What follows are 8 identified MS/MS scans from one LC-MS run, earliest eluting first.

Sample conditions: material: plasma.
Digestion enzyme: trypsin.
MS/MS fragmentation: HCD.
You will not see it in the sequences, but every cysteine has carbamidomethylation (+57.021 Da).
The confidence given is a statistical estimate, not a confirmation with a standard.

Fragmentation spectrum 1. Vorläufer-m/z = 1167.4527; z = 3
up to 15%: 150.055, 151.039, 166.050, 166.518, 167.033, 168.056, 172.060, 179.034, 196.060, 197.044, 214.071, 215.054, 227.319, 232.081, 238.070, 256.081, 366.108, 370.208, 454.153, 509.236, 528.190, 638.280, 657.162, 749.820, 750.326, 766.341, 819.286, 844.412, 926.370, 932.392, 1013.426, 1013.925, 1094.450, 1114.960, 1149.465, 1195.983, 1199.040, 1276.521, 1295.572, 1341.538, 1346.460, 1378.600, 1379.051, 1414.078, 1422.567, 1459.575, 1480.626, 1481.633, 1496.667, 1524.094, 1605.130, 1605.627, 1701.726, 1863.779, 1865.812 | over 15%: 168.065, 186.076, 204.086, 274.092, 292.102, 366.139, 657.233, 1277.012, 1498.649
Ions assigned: y_4+ = 509.236; y_5+ = 638.280; y_6+ = 766.341; y_7+ = 926.370; b_4+ = 370.208; b_10+ = 1149.465; ox HexNAc-2H2O = 168.065; ox HexNAc-H2O = 186.076; ox HexNAc = 204.086; ox NeuAc-H2O = 274.092; ox NeuAc = 292.102; ox HexHexNAc = 366.139; ox Hex2HexNAc = 528.190; ox HexHexNAcNeuAc = 657.233; Y3++ = 932.392; Y4++ = 1013.426; Y5++ = 1094.450; Y0+ = 1295.572; Y1+ = 1498.649; Y2+ = 1701.726; Y3+ = 1863.779; Y4++ isotope = 1013.925
Interpretation: GVN(+2204.77)VCQETCTK (prob. 0.90)
Formula: C134H222N22O81S2
Mass error: -0.2 ppm

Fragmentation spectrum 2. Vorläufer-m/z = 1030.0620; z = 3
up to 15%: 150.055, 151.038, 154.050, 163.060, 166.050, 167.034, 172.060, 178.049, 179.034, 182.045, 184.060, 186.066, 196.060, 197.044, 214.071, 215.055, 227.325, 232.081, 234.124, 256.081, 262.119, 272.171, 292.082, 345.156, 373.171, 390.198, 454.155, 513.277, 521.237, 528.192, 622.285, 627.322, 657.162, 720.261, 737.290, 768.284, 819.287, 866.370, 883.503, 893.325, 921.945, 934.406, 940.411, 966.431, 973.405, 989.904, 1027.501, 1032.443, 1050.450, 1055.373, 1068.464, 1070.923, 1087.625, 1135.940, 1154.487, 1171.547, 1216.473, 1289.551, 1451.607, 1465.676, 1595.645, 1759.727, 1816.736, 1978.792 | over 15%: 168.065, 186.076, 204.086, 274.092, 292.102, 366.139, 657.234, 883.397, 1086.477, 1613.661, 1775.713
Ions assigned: y_3+ = 390.198; y_4+ = 521.237; y_5+ = 622.285; b_2+ = 262.119; b_6+ = 737.290; y_3-NH3+ = 373.171; b_3-H2O+ = 345.156; b_6-NH3+ = 720.261; a_2+ = 234.124; ox HexNAc-2H2O = 168.065; ox HexNAc-H2O = 186.076; ox HexNAc = 204.086; ox NeuAc-H2O = 274.092; ox NeuAc = 292.102; ox HexHexNAc = 366.139; ox Hex2HexNAc = 528.192; ox HexHexNAcNeuAc = 657.234; Y0+ = 883.397; Y1+ = 1086.477; Y2+ = 1289.551; Y3+ = 1451.607; Y4+ = 1613.661; Y5+ = 1775.713
Interpretation: N(+2204.77)FTMNEK (prob. 0.90)
Formula: C121H194N16O74S
Mass error: +0.4 ppm

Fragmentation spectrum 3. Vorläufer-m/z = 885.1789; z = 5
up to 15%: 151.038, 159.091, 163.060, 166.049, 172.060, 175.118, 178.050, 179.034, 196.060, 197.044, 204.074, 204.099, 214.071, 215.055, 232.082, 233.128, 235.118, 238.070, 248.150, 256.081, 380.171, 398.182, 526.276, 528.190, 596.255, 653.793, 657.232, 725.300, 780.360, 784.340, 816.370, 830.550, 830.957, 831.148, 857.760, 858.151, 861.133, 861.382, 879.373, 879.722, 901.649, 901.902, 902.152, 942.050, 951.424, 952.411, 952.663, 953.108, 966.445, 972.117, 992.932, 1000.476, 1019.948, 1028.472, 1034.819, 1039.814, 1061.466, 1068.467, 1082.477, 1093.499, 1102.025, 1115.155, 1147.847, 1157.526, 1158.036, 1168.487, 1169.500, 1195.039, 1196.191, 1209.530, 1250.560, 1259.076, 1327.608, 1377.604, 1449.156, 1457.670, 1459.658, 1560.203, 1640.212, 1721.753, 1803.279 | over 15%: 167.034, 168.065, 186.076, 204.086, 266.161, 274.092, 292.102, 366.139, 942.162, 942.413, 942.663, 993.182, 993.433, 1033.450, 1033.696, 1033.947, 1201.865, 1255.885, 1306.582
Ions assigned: y_1+ = 175.118; y_4+ = 596.255; y_5+ = 725.300; y_7+ = 966.445; y_10+ = 1209.530; y_11+ = 1306.582; y_11++ = 653.793; y_19++ = 1093.499; b_3+ = 398.182; b_4+ = 526.276; b_3-H2O+ = 380.171; a_2+ = 233.128; ox HexNAc-2H2O = 168.065; ox HexNAc-H2O = 186.076; ox HexNAc = 204.086; ox NeuAc-H2O = 274.092; ox NeuAc = 292.102; ox HexHexNAc = 366.139; ox Hex2HexNAc = 528.190; ox HexHexNAcNeuAc = 657.232; Y4++++ = 861.133; Y5++++ = 901.649; Y1+++ = 972.117; Y2+++ = 1039.814; Y4+++ = 1147.847; Y5+++ = 1201.865; Y1++ = 1457.670; int PH = 235.118; int HK = 266.161; Y4++++ isotope = 861.382; Y5++++ isotope = 901.902; Y5++++ 2nd isotope = 902.152
Interpretation: YPHKPEINSTTHPGADLQENFCR with an N-glycan of composition HexNAc3Hex5NeuAc1 (+1710.598 Da); the site is not settled (prob. 0.90)

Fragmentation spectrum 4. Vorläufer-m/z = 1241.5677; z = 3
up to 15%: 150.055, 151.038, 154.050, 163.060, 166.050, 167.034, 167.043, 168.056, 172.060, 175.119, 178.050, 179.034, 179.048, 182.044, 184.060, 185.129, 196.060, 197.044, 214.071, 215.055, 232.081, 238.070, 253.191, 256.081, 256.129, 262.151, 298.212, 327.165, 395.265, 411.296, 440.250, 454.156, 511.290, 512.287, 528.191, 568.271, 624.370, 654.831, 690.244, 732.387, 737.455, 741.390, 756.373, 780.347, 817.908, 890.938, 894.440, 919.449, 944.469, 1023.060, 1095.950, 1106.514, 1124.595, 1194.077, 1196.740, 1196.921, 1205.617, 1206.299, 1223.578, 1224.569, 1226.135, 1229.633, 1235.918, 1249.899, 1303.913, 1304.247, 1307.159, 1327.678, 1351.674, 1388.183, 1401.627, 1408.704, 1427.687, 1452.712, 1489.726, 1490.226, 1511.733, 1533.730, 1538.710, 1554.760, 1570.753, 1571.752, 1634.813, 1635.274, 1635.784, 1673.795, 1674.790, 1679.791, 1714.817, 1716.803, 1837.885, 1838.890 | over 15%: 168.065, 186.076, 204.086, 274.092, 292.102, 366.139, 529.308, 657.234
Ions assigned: y_1+ = 175.119; y_2+ = 262.151; y_5+ = 529.308; y_7+ = 741.390; y_13++ = 654.831; y_17+ = 1634.813; y_17++ = 817.908; b_2+ = 185.129; b_3+ = 298.212; b_4+ = 411.296; b_8+ = 737.455; y_5-NH3+ = 512.287; ox HexNAc-2H2O = 168.065; ox HexNAc-H2O = 186.076; ox HexNAc = 204.086; ox NeuAc-H2O = 274.092; ox NeuAc = 292.102; ox HexHexNAc = 366.139; ox Hex2HexNAc = 528.191; ox HexHexNAcNeuAc = 657.234; Y0++ = 1023.060; Y1++ = 1124.595; int PAS = 256.129; int PASA = 327.165; int AILP = 395.265; int PPATSN = 568.271
Interpretation: LAILPASAPPATSNPDPAVSR with O-linked sugar of composition HexNAc3Hex3NeuAc2 (+1677.587 Da); the site is not settled (prob. 0.90)

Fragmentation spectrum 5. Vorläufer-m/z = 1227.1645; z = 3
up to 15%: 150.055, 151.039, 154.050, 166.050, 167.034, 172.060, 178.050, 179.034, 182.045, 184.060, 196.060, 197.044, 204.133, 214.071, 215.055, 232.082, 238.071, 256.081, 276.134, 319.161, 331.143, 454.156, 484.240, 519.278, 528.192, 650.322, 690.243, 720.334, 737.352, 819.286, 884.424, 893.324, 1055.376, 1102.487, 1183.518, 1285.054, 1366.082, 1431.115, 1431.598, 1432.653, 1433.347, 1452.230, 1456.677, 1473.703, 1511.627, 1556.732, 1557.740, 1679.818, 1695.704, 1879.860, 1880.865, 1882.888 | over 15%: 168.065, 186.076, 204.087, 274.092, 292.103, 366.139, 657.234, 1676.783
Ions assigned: y_2+ = 204.133; y_3+ = 319.161; y_5+ = 519.278; y_6+ = 650.322; y_8+ = 884.424; b_3+ = 276.134; b_7+ = 737.352; b_7-NH3+ = 720.334; ox HexNAc-2H2O = 168.065; ox HexNAc-H2O = 186.076; ox HexNAc = 204.087; ox NeuAc-H2O = 274.092; ox NeuAc = 292.103; ox HexHexNAc = 366.139; ox Hex2HexNAc = 528.192; ox HexHexNAcNeuAc = 657.234; Y4++ = 1102.487; Y5++ = 1183.518; Y0+ = 1473.703; Y1+ = 1676.783; Y2+ = 1879.860; Y2+ isotope = 1880.865
Interpretation: GAFISN(+2204.77)FSMTVDGK picked at isotope +1 (prob. 0.90)
Formula: C149H236N22O82S

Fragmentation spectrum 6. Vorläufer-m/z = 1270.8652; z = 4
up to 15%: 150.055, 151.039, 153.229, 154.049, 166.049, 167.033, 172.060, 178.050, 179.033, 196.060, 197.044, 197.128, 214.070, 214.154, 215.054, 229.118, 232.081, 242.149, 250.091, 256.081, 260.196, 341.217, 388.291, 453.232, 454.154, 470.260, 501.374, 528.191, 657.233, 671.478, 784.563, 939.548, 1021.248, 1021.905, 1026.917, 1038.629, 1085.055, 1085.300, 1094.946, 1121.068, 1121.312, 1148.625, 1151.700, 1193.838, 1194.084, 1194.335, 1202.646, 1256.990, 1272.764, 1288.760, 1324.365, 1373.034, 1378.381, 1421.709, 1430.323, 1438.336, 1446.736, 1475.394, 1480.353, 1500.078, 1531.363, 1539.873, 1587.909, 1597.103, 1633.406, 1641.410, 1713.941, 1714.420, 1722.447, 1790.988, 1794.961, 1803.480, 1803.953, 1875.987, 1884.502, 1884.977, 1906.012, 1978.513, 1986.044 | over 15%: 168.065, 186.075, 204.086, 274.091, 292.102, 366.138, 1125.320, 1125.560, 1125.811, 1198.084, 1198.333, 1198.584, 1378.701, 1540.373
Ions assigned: y_2+ = 260.196; y_3+ = 388.291; y_4+ = 501.374; y_6+ = 671.478; y_7+ = 784.563; y_14+ = 1587.909; b_2+ = 242.149; b_3+ = 341.217; b_4+ = 470.260; b_8+ = 939.548; b_10+ = 1151.700; b_11+ = 1288.760; b_4-NH3+ = 453.232; a_2+ = 214.154; ox HexNAc-2H2O = 168.065; ox HexNAc-H2O = 186.075; ox HexNAc = 204.086; ox NeuAc-H2O = 274.091; ox NeuAc = 292.102; ox HexHexNAc = 366.138; ox Hex2HexNAc = 528.191; ox HexHexNAcNeuAc = 657.233; Y1+++ = 1026.917; Y3+++ = 1148.625; Y4+++ = 1202.646; Y0++ = 1438.336; Y1++ = 1539.873; Y2++ = 1641.410; Y3++ = 1722.447; Y5++ = 1884.502; int VE = 229.118; Y1++ isotope = 1540.373
Interpretation: QLVEIEKVVLHPN(+2204.77)YSQVDIGLIKLK (prob. 0.90)
Formula: C217H359N39O98
Mass error: +0.2 ppm

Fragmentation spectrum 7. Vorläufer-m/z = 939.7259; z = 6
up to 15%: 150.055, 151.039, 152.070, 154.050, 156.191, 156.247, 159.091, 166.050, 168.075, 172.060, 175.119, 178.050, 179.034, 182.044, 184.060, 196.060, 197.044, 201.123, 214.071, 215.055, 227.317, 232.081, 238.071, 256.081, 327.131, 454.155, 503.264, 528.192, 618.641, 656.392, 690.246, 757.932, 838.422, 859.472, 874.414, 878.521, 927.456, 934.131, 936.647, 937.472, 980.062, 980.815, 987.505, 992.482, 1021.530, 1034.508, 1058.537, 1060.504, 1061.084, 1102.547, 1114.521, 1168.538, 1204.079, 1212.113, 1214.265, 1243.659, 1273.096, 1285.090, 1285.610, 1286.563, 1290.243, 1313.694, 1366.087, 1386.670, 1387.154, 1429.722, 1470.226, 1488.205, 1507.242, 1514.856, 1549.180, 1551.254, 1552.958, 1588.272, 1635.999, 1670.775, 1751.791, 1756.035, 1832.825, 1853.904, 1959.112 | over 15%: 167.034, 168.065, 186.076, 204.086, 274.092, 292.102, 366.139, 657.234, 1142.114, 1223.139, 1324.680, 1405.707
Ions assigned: y_1+ = 175.119; y_8+ = 874.414; y_9+ = 987.505; y_10+ = 1058.537; y_13+ = 1313.694; y_18+ = 1853.904; y_18++ = 927.456; y_18+++ = 618.641; y_25++ = 1273.096; ox HexNAc-2H2O = 168.065; ox HexNAc-H2O = 186.076; ox HexNAc = 204.086; ox NeuAc-H2O = 274.092; ox NeuAc = 292.102; ox HexHexNAc = 366.139; ox Hex2HexNAc = 528.192; ox HexHexNAcNeuAc = 657.234; Y0++ = 1386.670; Y1++ = 1488.205; Y3++ = 1670.775; Y4++ = 1751.791; Y5++ = 1832.825; int IS = 201.123; int PDN = 327.131
Interpretation: N(+2861.00)ISDGFDGIPDNVDAALALPAHSYSGR (prob. 0.90)
Formula: C229H358N42O121
Mass error: -0.6 ppm

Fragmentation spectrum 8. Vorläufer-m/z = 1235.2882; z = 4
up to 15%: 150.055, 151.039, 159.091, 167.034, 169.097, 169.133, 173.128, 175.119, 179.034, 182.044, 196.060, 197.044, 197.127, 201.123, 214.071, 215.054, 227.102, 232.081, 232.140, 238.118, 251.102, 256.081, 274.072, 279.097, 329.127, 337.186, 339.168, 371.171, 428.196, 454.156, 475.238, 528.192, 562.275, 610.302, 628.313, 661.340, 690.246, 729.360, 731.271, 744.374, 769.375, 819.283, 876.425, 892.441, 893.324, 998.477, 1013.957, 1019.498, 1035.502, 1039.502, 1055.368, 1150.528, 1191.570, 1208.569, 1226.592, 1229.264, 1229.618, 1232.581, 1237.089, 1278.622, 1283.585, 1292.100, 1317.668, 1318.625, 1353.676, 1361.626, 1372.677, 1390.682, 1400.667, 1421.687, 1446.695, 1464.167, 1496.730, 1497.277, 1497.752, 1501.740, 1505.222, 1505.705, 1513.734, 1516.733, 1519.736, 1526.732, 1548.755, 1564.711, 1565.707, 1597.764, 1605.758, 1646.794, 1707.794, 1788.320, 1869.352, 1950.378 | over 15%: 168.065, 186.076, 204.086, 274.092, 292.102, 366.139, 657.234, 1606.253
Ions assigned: y_1+ = 175.119; y_2+ = 232.140; y_4+ = 475.238; y_5+ = 562.275; y_6+ = 661.340; y_9+ = 1035.502; y_10+ = 1150.528; y_12+ = 1361.626; b_2+ = 201.123; b_6+ = 628.313; b_9+ = 998.477; b_14+ = 1646.794; b_6-H2O+ = 610.302; b_12-H2O+ = 1353.676; a_2+ = 173.128; ox HexNAc-2H2O = 168.065; ox HexNAc-H2O = 186.076; ox HexNAc = 204.086; ox HexHexNAc = 366.139; ox Hex2HexNAc = 528.192; Y1++ = 1605.758; Y3++ = 1788.320; Y4++ = 1869.352; Y5++ = 1950.378; int PA = 169.097; int VP-CO = 169.133; int VP = 197.127; int PAC = 329.127; int PWS = 371.171; int PACV = 428.196; int PWSPYL = 744.374; imm. W = 159.091; Y1++ isotope = 1606.253
Interpretation: SIPACVPWSPYLFQPNDTCIVSGWGR, glycosylated (about 1931 Da of glycan, composition uncertain) (prob. 0.90)